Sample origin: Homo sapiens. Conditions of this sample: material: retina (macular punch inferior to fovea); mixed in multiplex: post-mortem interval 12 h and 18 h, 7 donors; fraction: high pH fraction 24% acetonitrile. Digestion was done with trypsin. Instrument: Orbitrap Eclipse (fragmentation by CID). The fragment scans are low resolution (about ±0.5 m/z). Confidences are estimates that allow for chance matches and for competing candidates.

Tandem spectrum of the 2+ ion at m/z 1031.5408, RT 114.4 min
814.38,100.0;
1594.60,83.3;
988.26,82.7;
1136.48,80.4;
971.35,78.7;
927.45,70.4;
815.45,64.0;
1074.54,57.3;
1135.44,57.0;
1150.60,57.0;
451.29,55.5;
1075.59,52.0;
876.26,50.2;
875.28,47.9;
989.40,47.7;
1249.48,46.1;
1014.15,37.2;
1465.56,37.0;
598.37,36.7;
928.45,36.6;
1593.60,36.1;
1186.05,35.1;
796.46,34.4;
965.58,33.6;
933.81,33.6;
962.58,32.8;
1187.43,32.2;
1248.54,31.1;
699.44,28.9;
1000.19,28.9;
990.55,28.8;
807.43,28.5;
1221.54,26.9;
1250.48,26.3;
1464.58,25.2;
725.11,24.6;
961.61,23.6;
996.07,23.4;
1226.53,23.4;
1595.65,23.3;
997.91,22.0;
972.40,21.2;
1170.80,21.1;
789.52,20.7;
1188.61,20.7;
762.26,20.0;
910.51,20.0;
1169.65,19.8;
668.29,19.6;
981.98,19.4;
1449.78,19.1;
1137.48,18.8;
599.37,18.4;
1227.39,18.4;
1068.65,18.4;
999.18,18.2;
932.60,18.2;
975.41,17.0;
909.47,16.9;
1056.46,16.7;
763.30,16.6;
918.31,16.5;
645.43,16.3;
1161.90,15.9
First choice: [+42.0106]-AVDSAM[+15.9949]ELLFLDTFK[+304.2071]
Est. probability: 0.99
Chemical formula: C88[13C]7H149N17[15N]2O29S
Monoisotopic mass: 2061.0665 Da
Precursor mass error: +0.3 ppm
Explained intensity: 42%
Bond coverage: 9 of 14
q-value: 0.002
Protein match: Protein virilizer homolog (VIRMA, Q69YN4)
Residues: 2-16
Neutral mass: 2061.067 Da
Stretches of unproven order: V2-E7
Fragment ions: 451.29 -> y1 | 598.37 -> y2 | 599.37 -> y2 iso1 | 699.44 -> y3 | 762.26 -> b7 | 814.38 -> y4 | 815.45 -> y4 iso1 | 875.28 -> b8 | 909.47 -> y5-H2O | 910.51 -> y5-NH3 | 927.45 -> y5 | 928.45 -> y5 iso1 | 975.41 -> y14 2+ | 988.26 -> b9 | 989.40 -> b9 iso1 | 1056.46 -> y6-H2O | 1074.54 -> y6 | 1135.44 -> b10 | 1169.65 -> y7-H2O | 1187.43 -> y7 | 1188.61 -> y7 iso1 | 1248.54 -> b11 | 1464.58 -> b13